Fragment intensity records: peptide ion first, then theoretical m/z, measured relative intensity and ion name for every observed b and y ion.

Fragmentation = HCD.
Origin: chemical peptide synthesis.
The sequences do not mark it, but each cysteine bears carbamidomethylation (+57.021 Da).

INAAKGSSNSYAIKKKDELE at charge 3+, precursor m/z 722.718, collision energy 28
m/z 148.060 | height 18 | assignment y1
m/z 228.134 | height 55 | assignment b2
m/z 261.145 | height 20 | assignment y2
m/z 299.171 | height 65 | assignment b3
m/z 370.208 | height 21 | assignment b4
m/z 390.187 | height 2 | assignment y3
m/z 422.220 | height 3 | assignment b9²⁺
m/z 445.253 | height 10 | assignment y7²⁺
m/z 465.736 | height 9 | assignment b10²⁺
m/z 498.303 | height 3 | assignment b5
m/z 501.795 | height 13 | assignment y8²⁺
m/z 505.214 | height 2 | assignment y4
m/z 537.314 | height 15 | assignment y9²⁺
m/z 547.267 | height 4 | assignment b11²⁺
m/z 555.325 | height 2 | assignment b6
m/z 582.786 | height 7 | assignment b12²⁺
m/z 618.845 | height 7 | assignment y10²⁺
m/z 633.309 | height 18 | assignment y5
m/z 642.357 | height 2 | assignment b7
m/z 662.361 | height 6 | assignment y11²⁺
m/z 719.383 | height 4 | assignment y12²⁺
m/z 729.389 | height 3 | assignment b8
m/z 761.404 | height 48 | assignment y6
m/z 762.899 | height 6 | assignment y13²⁺
m/z 767.423 | height 4 | assignment b15²⁺
m/z 806.415 | height 16 | assignment y14²⁺
m/z 831.470 | height 3 | assignment b16²⁺
m/z 834.926 | height 100 | assignment y15²⁺
m/z 843.432 | height 4 | assignment b9
m/z 888.984 | height 9 | assignment b17²⁺
m/z 889.499 | height 36 | assignment y7
m/z 898.973 | height 62 | assignment y16²⁺
m/z 930.464 | height 14 | assignment b10
m/z 934.492 | height 40 | assignment y17²⁺
m/z 953.505 | height 20 | assignment b18²⁺
m/z 970.010 | height 43 | assignment y18²⁺
m/z 1002.583 | height 17 | assignment y8
m/z 1010.047 | height 8 | assignment b19²⁺
m/z 1027.032 | height 16 | assignment y19²⁺
m/z 1073.620 | height 18 | assignment y9
m/z 1164.564 | height 10 | assignment b12
m/z 1236.683 | height 4 | assignment y10
m/z 1277.648 | height 4 | assignment b13

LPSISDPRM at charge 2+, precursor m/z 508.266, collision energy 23
m/z 150.058 | height 1 | assignment y1
m/z 211.144 | height 8 | assignment b2
m/z 298.176 | height 5 | assignment b3
m/z 403.212 | height 100 | assignment y3
m/z 411.260 | height 4 | assignment b4
m/z 433.740 | height 1 | assignment b8²⁺
m/z 451.724 | height 50 | assignment y8²⁺
m/z 498.292 | height 1 | assignment b5
m/z 518.239 | height 2 | assignment y4
m/z 605.271 | height 11 | assignment y5
m/z 613.319 | height 64 | assignment b6
m/z 718.355 | height 4 | assignment y6
m/z 805.387 | height 17 | assignment y7
m/z 902.440 | height 3 | assignment y8

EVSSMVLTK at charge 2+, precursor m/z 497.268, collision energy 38
m/z 147.113 | height 100 | assignment y1
m/z 229.118 | height 14 | assignment b2
m/z 248.160 | height 87 | assignment y2
m/z 361.245 | height 58 | assignment y3
m/z 460.313 | height 39 | assignment y4
m/z 591.353 | height 24 | assignment y5
m/z 678.385 | height 26 | assignment y6
m/z 765.417 | height 43 | assignment y7
m/z 847.423 | height 9 | assignment b8

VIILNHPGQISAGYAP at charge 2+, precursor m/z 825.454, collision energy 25
m/z 116.071 | height 67 | assignment y1
m/z 187.108 | height 92 | assignment y2
m/z 213.160 | height 31 | assignment b2
m/z 326.244 | height 18 | assignment b3
m/z 439.328 | height 7 | assignment b4
m/z 543.327 | height 11 | assignment b10²⁺
m/z 553.371 | height 5 | assignment b5
m/z 586.843 | height 9 | assignment b11²⁺
m/z 622.362 | height 8 | assignment b12²⁺
m/z 650.872 | height 100 | assignment b13²⁺
m/z 690.430 | height 14 | assignment b6
m/z 732.404 | height 60 | assignment b14²⁺
m/z 767.922 | height 46 | assignment b15²⁺
m/z 972.562 | height 13 | assignment b9
m/z 1085.647 | height 36 | assignment b10
m/z 1172.679 | height 17 | assignment b11
m/z 1243.716 | height 20 | assignment b12
m/z 1300.737 | height 63 | assignment b13
m/z 1463.801 | height 53 | assignment b14
m/z 1534.838 | height 38 | assignment b15

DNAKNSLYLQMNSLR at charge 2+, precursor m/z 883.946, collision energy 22
m/z 175.119 | height 20 | assignment y1
m/z 301.114 | height 27 | assignment b3
m/z 375.235 | height 21 | assignment y3
m/z 543.252 | height 29 | assignment b5
m/z 620.318 | height 18 | assignment y5
m/z 630.284 | height 23 | assignment b6
m/z 733.893 | height 58 | assignment y12²⁺
m/z 743.368 | height 34 | assignment b7
m/z 748.377 | height 39 | assignment y6
m/z 826.433 | height 80 | assignment y14²⁺
m/z 861.461 | height 41 | assignment y7
m/z 1024.524 | height 73 | assignment y8
m/z 1137.609 | height 30 | assignment y9
m/z 1224.641 | height 42 | assignment y10
m/z 1338.683 | height 100 | assignment y11
m/z 1392.658 | height 16 | assignment b12

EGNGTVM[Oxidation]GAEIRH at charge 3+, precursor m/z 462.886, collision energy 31
m/z 156.077 | height 64 | assignment y1
m/z 187.071 | height 8 | assignment b2
m/z 213.135 | height 10 | assignment y3²⁺
m/z 277.656 | height 5 | assignment y4²⁺
m/z 312.178 | height 21 | assignment y2
m/z 313.174 | height 11 | assignment y5²⁺
m/z 341.685 | height 35 | assignment y6²⁺
m/z 415.203 | height 82 | assignment y7²⁺
m/z 425.262 | height 44 | assignment y3
m/z 459.183 | height 3 | assignment b5
m/z 464.737 | height 61 | assignment y8²⁺
m/z 515.261 | height 14 | assignment y9²⁺
m/z 543.772 | height 18 | assignment y10²⁺
m/z 554.305 | height 62 | assignment y4
m/z 558.252 | height 3 | assignment b6
m/z 600.793 | height 6 | assignment y11²⁺
m/z 625.342 | height 20 | assignment y5
m/z 629.304 | height 5 | assignment y12²⁺
m/z 682.363 | height 100 | assignment y6
m/z 829.398 | height 30 | assignment y7
m/z 928.467 | height 5 | assignment y8

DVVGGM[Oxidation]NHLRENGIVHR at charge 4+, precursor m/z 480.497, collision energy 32
m/z 175.119 | height 44 | assignment y1
m/z 215.103 | height 38 | assignment b2
m/z 312.178 | height 5 | assignment y2
m/z 314.171 | height 3 | assignment b3
m/z 348.201 | height 2 | assignment y6²⁺
m/z 411.246 | height 10 | assignment y3
m/z 490.773 | height 17 | assignment y8²⁺
m/z 497.925 | height 5 | assignment y12³⁺
m/z 516.932 | height 23 | assignment y13³⁺
m/z 535.939 | height 100 | assignment y14³⁺
m/z 536.603 | height 30 | assignment b15³⁺
m/z 547.315 | height 23 | assignment y9²⁺
m/z 568.962 | height 55 | assignment y15³⁺
m/z 581.352 | height 7 | assignment y5
m/z 615.844 | height 27 | assignment y10²⁺
m/z 672.866 | height 21 | assignment y11²⁺
m/z 695.395 | height 5 | assignment y6
m/z 774.894 | height 8 | assignment y13²⁺
m/z 803.405 | height 29 | assignment y14²⁺
m/z 804.402 | height 14 | assignment b15²⁺
m/z 824.437 | height 3 | assignment y7

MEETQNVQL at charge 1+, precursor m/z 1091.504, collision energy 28
m/z 260.160 | height 16 | assignment y2
m/z 261.090 | height 20 | assignment b2
m/z 359.229 | height 3 | assignment y3
m/z 390.133 | height 26 | assignment b3
m/z 473.272 | height 4 | assignment y4
m/z 491.181 | height 19 | assignment b4
m/z 601.330 | height 5 | assignment y5
m/z 619.239 | height 28 | assignment b5
m/z 702.378 | height 3 | assignment y6
m/z 733.282 | height 48 | assignment b6
m/z 832.351 | height 100 | assignment b7
m/z 960.409 | height 7 | assignment b8